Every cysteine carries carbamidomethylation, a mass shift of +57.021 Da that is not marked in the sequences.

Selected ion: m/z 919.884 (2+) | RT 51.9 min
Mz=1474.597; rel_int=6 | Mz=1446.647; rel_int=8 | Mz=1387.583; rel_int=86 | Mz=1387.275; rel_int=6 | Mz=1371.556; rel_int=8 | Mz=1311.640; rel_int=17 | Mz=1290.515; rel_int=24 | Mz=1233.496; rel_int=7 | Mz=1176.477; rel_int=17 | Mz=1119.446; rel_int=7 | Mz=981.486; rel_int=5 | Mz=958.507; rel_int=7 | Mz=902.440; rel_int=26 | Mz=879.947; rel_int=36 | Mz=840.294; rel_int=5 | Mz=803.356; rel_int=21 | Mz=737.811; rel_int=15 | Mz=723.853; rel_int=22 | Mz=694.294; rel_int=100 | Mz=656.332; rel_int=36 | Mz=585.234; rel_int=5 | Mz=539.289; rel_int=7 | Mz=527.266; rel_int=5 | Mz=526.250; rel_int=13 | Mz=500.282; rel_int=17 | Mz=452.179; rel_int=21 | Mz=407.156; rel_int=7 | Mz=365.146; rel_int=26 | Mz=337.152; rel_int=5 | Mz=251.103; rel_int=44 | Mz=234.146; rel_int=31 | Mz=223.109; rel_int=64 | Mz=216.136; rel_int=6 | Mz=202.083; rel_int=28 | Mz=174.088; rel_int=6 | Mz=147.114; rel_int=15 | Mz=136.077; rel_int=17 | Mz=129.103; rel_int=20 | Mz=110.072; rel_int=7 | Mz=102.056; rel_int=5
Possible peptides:
* SYNSPGGGGGSDYNYESK: firm, 99%
Modified residues: none
Calculated mass: 1837.7391 Da
Explained intensity: 73%
Bonds covered: 11 of 17
Source protein: Interleukin enhancer-binding factor 3 (ILF3, Q12906)
Species: Homo sapiens
Stretches of unproven order: S1-Y2, G9-D12, Y13-N14, Y15-E16
What each peak is: 147.114 (y1), 234.146 (y2), 526.250 (y4), 803.356 (y6), 1119.446 (y10), 1176.477 (y11), 1233.496 (y12), 1290.515 (y13), 1387.583 (y14), 694.294 (y14^2+), 1474.597 (y15), 737.811 (y15^2+), 251.103 (b2), 365.146 (b3), 452.179 (b4), 129.103 (y1-H2O), 216.136 (y2-H2O), 223.109 (a2), 337.152 (a3), 174.088 (int. NS-CO), 202.083 (int. NS), 407.156 (int. NYE), 102.056 (immonium E), 136.077 (immonium Y)

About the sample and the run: This sample is of Homo sapiens origin. Recorded for this sample: method: Q Exactive, LC-MS/MS. Ions fragmented via HCD.